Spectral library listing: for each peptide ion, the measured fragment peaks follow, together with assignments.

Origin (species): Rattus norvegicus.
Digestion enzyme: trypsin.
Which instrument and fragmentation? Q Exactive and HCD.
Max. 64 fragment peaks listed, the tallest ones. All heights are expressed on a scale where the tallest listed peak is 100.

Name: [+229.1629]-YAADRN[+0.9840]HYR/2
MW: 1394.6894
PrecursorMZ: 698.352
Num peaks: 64
110.0711 18 immonium H
136.0753 3 immonium Y
154.9521 4
173.1493 5
175.1185 53 y1+
178.2267 71
191.0926 4
230.1699 66 intact tag
253.0939 4 int(N[+0.9840]H)
261.7357 4
264.2449 4
273.1345 5 int(HY-CO)
274.2985 4
299.7265 4
301.1293 18 int(HY)
338.1824 8 y2+
365.2382 15 a1+
373.6880 7 y5++
393.2321 20 b1+
447.4682 6
458.2161 8 y3-NH3+
461.2364 12 b6++
464.2701 18 b2+
475.2399 100 y3+
493.5903 4
515.7639 4
521.2509 14 b7-NH3++
529.7634 7 b7++
535.3085 6 b3+
573.2407 13 y4-NH3+
588.2941 5
590.2684 22 y4+
597.3008 5
611.2927 18 b8++
611.7856 6
620.2985 31
650.3336 49 b4+
659.3302 5
659.8212 7
667.3608 5
668.3343 24
668.8258 5
677.3380 9
680.8295 8
686.3405 6
689.3484 30 precursor-H2O++
689.8371 89 precursor-NH3++
707.7704 4
729.3386 8 y5-NH3+
732.9409 4
746.3692 15 y5+
764.4149 8
832.4489 7
849.4777 28
904.4376 27 b6-NH3+
921.4604 39 b6+
950.1839 4
1178.5378 6
1181.5490 14
1193.5859 7
1220.5585 5
1221.5608 5
1223.5560 6
1224.5513 14
Est. probability: 99%

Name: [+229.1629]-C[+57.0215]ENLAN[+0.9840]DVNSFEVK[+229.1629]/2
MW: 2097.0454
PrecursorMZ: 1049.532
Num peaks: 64
116.6662 6
116.6709 4
120.0810 5 immonium F
156.1229 3
173.1495 15
186.1527 11
188.1597 4
229.1671 3
230.1701 100 intact tag
248.1806 3
359.2487 3 y1-NH3+
362.2056 21 a1+
376.2755 88 y1+
390.2006 35 b1+
475.3438 50 y2+
491.2481 17 a2+
519.2433 35 b2+
536.2701 5
604.3862 22 y3+
605.2911 10 a3+
633.2859 62 b3+
718.3747 26 a4+
746.3697 48 b4+
751.4544 12 y4+
789.4111 6 a5+
817.4069 45 b5+
835.4184 9
838.4872 13 y5+
915.4086 3 b6-NH3+
932.4335 45 b6+
952.5296 14 y6+
1027.5197 3
1041.0248 14 precursor-NH3++
1041.5179 21 precursor-NH3++ isotope
1047.4602 29 b7+
1051.5969 21 y7+
1052.6001 21 y7+ isotope
1146.5253 5 b8+
1147.5349 7 b8+ isotope
1149.6107 5
1166.6243 28 y8+
1167.6283 38 y8+ isotope
1236.6456 4
1260.5709 5 b9+
1261.5714 8
1264.6335 5 y9-NH3+
1281.6521 19 y9+
1282.6547 33
1330.5902 4
1348.6062 5
1352.6866 9 y10+
1353.6899 19
1466.7917 5
1477.6604 3
1495.6725 4
1580.8304 4
1623.7102 4 b12+
1624.7169 16
1709.8463 4
1723.7854 7
1869.8823 4
1926.9213 5
1941.9240 6
1943.9412 14
Est. probability: 99%

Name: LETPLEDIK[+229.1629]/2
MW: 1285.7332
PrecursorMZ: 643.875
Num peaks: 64
102.0553 6 immonium E
104.8374 2
110.0714 3
153.1021 4
155.0813 2
171.1127 12 int(TP-CO)
173.1496 3
181.0972 6 int(TP-H2O)
183.1492 85 int(PL-CO)
183.1552 1
183.1576 2
185.0916 2
197.1284 4
199.1075 12 int(TP)
211.1440 43 int(PL)
213.0868 4 int(ET-H2O)
215.1390 60 a2+
230.1701 27 intact tag
231.0974 5 int(ET)
238.9095 1
243.1338 68 b2+
243.1467 1
250.1546 3
264.1339 4
267.0969 3
292.1292 1
294.1809 11 int(TPL-H2O)
310.1398 2
311.1964 1
312.1917 9 int(TPL)
326.1701 4 b3-H2O+
340.1862 17 int(PLE)
344.1816 7 b3+
358.1602 7 int(LED)
376.2755 84 y1+
397.2073 2
399.4604 1
399.7288 4
399.7536 2
413.2379 1 a4+
441.2335 5 b4+
455.2135 22 int(PLED)
463.2800 3 y6-H2O++
472.2863 25 y6++
489.3595 99 y2+
489.3902 2
489.3961 2
508.3120 1
513.8054 6 y7-H2O++
522.8104 4 y7++
538.2499 1
540.3027 3
568.2963 3 int(PLEDI)
586.3732 2 y3-H2O+
604.3370 2
604.3863 73 y3+
715.4173 15 y4-H2O+
733.4285 100 y4+
846.5121 44 y5+
856.4958 2
925.5494 3 y6-H2O+
943.5649 44 y6+
1000.5833 1
1044.6127 7 y7+
Est. probability: 99%

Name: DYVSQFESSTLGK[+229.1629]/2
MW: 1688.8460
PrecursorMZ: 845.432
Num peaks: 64
101.0713 7 immonium Q
105.0662 7
120.0809 9 immonium F
136.0756 16 immonium Y
181.0607 4
187.1076 9 int(VS)
198.0872 3 int(SQ-H2O)
199.0712 4
216.0978 33 int(SQ)
230.1701 27 intact tag
231.1126 5
235.1439 4 int(YV-CO)
248.1392 3 int(QF-CO)
249.1230 3 int(FE-CO)
251.1024 100 a2+
259.1075 5 int(FE-H2O)
263.1386 2 int(YV)
276.1339 4 int(QF)
277.1181 10 int(FE)
279.0974 83 b2+
297.1555 5 int(VSQ-H2O)
313.1140 4
315.1661 4 int(VSQ)
318.1444 3
328.1291 2
332.1603 2
346.1396 5 int(FES-H2O)
350.1704 3 a3+
353.1492 3
360.1552 4 b3-H2O+
363.1660 8 int(SQF)
364.1498 4 int(FES)
376.2755 25 y1+
378.1657 20 b3+
381.1443 3
388.1498 4
405.1776 3 int(QFE)
432.2938 3
433.2970 96 y2+
447.1869 8 b4-H2O+
457.1714 3
465.1975 6 b4+
474.1988 3
475.1816 4
476.1779 2
492.2085 4 int(SQFE)
546.3810 41 y3+
629.4177 3 y4-H2O+
647.4282 31 y4+
698.4395 4
716.4491 2 y5-H2O+
734.4603 31 y5+
740.3237 3 b6+
785.4710 4
803.4818 4 y6-H2O+
821.4924 56 y6+
932.5242 10 y7-H2O+
950.5345 41 y7+
1061.5806 3
1079.5924 3 y8-H2O+
1097.6031 36 y8+
1208.6348 3 y9-NH3+
1225.6619 4 y9+
1312.6935 13 y10+
Est. probability: 99%

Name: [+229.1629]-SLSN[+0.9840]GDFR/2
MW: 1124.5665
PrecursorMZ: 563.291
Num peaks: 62
110.0716 5
112.0872 4 immonium R-NH3
115.0867 1
116.0709 3
120.0809 16 immonium F
136.0755 1
158.0923 7 y1-NH3+
167.0859 1
167.0927 34
173.1494 3
175.1190 19 y1+
186.1530 1
188.1591 1
190.0973 5
230.1702 24 intact tag
262.1507 11
266.1246 4
267.1088 2
277.0930 4
287.1500 1
289.2075 3 a1+
294.1198 16
299.1916 1
305.1610 9 y2-NH3+
317.2021 11 b1+
322.1873 100 y2+
344.2388 3
376.2759 6
377.1775 3
400.8499 1
400.8966 3
400.9286 3
400.9538 3
402.2903 3 a2+
430.2863 7 b2+
473.3289 1
489.3579 1
494.2358 12 y4+
499.3043 7 b3-H2O+
513.8011 3
517.3185 7 b3+
531.3334 12
535.3290 5
545.7985 3
554.2849 1 precursor-H2O++
554.8064 1
592.2358 1 y5-NH3+
603.4026 2
609.2651 1 y5+
632.3450 18 b4+
661.3707 1 a5+
689.3635 3 b5+
718.4258 3
719.4326 6
732.4064 4
804.3936 33 b6+
831.5079 1
832.5187 6
907.5366 1
968.4404 1
969.4460 3
970.4540 6
Est. probability: 99%